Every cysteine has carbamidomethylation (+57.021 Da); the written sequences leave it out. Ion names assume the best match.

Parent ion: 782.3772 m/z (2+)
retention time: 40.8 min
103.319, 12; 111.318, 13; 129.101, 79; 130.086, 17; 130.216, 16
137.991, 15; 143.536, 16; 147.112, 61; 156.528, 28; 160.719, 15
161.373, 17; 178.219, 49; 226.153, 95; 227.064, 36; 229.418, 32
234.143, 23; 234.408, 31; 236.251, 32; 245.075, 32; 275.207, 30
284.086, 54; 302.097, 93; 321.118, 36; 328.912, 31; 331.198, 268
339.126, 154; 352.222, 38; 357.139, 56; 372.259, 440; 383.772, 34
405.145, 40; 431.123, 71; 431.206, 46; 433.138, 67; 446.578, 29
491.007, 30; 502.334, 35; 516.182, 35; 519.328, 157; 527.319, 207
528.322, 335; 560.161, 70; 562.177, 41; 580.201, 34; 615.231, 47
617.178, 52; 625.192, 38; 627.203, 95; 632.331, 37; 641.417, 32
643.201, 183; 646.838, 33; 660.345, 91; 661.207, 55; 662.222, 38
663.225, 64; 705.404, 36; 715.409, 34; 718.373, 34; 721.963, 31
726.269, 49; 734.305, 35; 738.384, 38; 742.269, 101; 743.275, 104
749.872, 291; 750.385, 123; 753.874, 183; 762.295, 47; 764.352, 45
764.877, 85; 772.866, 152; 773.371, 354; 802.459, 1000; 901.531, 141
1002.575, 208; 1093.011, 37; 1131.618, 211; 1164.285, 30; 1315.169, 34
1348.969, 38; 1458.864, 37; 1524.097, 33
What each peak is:
147.11	y1
275.21	y2
372.26	y3
519.33	y4
705.40	y5
802.46	y6
901.53	y7
1002.58	y8
1131.62	y9
660.35	y11++
245.08	b2
302.10	b3
433.14	b4
562.18	b5
663.23	b6
762.30	b7
129.10	y1-H2O
130.09	y1-NH3
227.06	b2-H2O
284.09	b3-H2O
405.15	a4
734.31	a7
773.37	prec-H2O++
226.15	int(PK)
431.21	int(PWF)
Ranking:
  EDGMETVPWFPKK (0.99)
Calculated monoisotopic mass: 1562.7439 Da
Mass error: -2.6 ppm
Intensity explained: 47%
Order not shown by the fragments: E1-D2

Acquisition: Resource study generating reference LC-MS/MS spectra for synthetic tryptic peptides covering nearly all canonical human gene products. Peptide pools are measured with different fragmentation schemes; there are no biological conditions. Recorded for this sample: run type: standard. Frag. method: HCD. These are synthetic peptides, not a digest.